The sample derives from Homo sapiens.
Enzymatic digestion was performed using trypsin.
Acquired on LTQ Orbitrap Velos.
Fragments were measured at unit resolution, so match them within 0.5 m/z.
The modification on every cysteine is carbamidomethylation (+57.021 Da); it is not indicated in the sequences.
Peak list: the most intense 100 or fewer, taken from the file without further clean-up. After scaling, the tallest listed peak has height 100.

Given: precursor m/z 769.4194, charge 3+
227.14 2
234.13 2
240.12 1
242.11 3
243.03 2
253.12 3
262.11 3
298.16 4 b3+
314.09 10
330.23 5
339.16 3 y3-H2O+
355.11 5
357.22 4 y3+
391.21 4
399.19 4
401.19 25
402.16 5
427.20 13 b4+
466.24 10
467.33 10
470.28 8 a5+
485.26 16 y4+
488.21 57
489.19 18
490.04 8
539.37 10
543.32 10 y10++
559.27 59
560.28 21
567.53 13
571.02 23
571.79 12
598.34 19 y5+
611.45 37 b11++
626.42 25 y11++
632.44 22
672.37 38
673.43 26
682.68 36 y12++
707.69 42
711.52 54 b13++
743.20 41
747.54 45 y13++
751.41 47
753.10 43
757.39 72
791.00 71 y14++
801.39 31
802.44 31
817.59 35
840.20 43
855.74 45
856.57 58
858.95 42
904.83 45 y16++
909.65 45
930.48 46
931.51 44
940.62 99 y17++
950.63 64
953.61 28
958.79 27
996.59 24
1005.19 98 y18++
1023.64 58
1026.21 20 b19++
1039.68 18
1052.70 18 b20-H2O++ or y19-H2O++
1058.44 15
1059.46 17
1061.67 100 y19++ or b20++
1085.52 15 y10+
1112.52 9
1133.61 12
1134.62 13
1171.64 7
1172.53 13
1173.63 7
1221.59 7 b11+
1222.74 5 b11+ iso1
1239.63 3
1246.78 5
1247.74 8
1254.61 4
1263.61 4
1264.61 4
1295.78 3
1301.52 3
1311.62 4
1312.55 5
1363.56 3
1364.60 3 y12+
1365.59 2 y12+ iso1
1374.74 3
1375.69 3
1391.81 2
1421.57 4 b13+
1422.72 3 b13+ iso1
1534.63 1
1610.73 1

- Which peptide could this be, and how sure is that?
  {"LALEAEVSELR[Label:13C(6)15N(4)]AELSSLQTAR[Label:13C(6)15N(4)]": "secure, 99%"}

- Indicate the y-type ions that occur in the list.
  y3, y4, y5, y10, y11, y12, y13, y14, y16, y17 and y18.

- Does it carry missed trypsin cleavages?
  No.